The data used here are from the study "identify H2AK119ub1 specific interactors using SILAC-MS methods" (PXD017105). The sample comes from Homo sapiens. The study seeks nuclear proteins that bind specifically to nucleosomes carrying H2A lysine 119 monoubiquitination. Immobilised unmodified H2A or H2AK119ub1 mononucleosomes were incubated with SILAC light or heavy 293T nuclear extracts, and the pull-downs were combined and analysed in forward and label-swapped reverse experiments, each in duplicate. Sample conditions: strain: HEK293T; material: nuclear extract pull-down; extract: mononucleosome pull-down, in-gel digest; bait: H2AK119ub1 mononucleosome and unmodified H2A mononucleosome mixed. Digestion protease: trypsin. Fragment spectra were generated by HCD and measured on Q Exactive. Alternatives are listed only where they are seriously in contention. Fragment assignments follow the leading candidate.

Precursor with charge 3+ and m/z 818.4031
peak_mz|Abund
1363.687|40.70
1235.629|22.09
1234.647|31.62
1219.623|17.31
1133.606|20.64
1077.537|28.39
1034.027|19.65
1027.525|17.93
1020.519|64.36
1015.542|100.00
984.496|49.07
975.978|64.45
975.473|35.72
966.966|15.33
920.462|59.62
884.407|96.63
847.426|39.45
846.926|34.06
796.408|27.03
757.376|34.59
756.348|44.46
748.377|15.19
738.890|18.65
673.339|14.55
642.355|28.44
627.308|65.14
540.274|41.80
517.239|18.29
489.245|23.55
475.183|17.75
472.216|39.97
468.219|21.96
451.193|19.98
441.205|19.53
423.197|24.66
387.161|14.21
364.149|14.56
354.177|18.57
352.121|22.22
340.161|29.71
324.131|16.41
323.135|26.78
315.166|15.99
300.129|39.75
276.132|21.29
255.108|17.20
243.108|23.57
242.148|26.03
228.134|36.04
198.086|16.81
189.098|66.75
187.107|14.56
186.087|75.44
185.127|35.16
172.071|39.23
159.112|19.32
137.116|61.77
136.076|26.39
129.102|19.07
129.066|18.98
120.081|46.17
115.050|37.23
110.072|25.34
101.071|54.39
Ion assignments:
185.127: y(1)+ +R[+10.0083]
540.274: y(5)+
627.308: y(6)+ +S
756.348: y(7)+ +E
884.407: y(8)+ +Q
1020.519: y(9)+ +K[+8.0142]
1133.606: y(10)+ +L
1234.647: y(11)+ +T
1363.687: y(12)+ +E
738.890: y(13)++ +I
796.408: y(14)++ +D
846.926: y(15)++ +T
920.462: y(16)++ +F
984.496: y(17)++ +Q
1034.027: y(18)++ +V
1077.537: y(19)++ +S
115.050: b(2)+ +GG
172.071: b(3)+ +G
300.129: b(4)+ +Q
387.161: b(5)+ +S
673.339: y(12)-H2O++
975.978: y(17)-NH3++
468.219: b(6)-H2O+
159.112: internal SV-CO
186.087: internal GQ
187.107: internal SV
228.134: internal VQ
243.108: internal GGQ
276.132: internal QF
315.166: internal QSV
364.149: internal FTD
101.071: Q immonium
120.081: F immonium
847.426: y(15)++ 13C
ID: GGGQSVQFTDIETLK[+8.0142]QESPNGSR[+10.0083]
How sure: 99%
Mass error: -3.0 ppm | Explained intensity: 60% | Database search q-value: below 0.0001 | Source protein: Kinesin-like protein KIF23 (KIF23, Q02241) | Measured neutral mass: 2452.187 Da | Order not fixed by the main ion series: P19-S22